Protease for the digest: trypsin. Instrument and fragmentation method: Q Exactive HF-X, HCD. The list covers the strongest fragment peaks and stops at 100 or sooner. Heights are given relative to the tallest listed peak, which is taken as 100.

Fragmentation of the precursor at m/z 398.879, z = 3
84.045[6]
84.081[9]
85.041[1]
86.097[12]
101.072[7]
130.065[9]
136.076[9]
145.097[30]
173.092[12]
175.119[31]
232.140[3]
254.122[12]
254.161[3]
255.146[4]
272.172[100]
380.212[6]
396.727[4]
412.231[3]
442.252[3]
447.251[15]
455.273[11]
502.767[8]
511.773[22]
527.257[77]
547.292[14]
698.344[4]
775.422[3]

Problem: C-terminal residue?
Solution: The residue is arginine (R).

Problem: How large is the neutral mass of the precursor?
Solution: 1193.615 Da = 3 × (m/z − 1.00728).

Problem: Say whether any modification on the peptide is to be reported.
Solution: None.

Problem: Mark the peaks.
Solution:
175.119: y1
396.727: y6++
447.251: y7++
511.773: y8++
547.292: y9++
173.092: b2
442.252: y3-NH3
775.422: y6-NH3
502.767: y8-H2O++
145.097: a2
84.045: imm. E-H2O
86.097: imm. L/I
101.072: imm. Q
136.076: imm. Y

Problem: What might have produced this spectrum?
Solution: TAETGYIQRR [almost certain, 99%]

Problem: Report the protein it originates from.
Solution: DNA-directed RNA polymerase II subunit RPB1 (Polr2a, P08775), residues 854 to 863.

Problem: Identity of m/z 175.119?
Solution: That's y1 at m/z 175.119, in other words the last residue (R), charge 1+.

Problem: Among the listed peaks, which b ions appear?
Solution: b2.